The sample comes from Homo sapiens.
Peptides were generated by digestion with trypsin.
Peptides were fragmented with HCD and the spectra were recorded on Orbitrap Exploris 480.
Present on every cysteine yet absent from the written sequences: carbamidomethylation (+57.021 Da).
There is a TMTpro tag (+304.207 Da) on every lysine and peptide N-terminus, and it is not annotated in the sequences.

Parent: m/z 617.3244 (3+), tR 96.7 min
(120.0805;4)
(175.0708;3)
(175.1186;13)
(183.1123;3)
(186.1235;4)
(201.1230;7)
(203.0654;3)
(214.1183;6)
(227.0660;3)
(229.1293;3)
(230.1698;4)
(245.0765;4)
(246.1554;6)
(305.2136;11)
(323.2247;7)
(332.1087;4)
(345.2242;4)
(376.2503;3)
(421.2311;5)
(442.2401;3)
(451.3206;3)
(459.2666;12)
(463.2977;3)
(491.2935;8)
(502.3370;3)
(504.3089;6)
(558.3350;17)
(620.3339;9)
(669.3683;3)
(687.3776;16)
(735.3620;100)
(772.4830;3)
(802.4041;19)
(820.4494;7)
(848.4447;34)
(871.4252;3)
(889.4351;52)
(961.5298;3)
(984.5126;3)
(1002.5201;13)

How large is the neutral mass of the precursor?
1848.951 Da, i.e. (m/z − 1.00728) × 3.

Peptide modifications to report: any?
Negative.

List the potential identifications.
WEDILSDEVNVAR, 99%

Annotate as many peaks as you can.
735.3620  b3
889.4351  y8
848.4447  b4
802.4041  y7
558.3350  y5
687.3776  y6
1002.5201  y9
175.1186  y1
459.2666  y4
305.2136  whole tag
620.3339  b2
491.2935  b1
201.1230  int(LS)
820.4494  a4
246.1554  y2
214.1183  int(VN)
345.2242  y3
245.0765  int(ED)
186.1235  int(VN-CO)
332.1087  int(SDE)
229.1293  y2-NH3
175.0708  int(SD-CO)
984.5126  y9-H2O
203.0654  int(SD)
871.4252  y8-H2O
463.2977  a1
442.2401  y4-NH3
669.3683  y6-H2O
183.1123  int(LS-H2O)
227.0660  int(ED-H2O)
961.5298  b5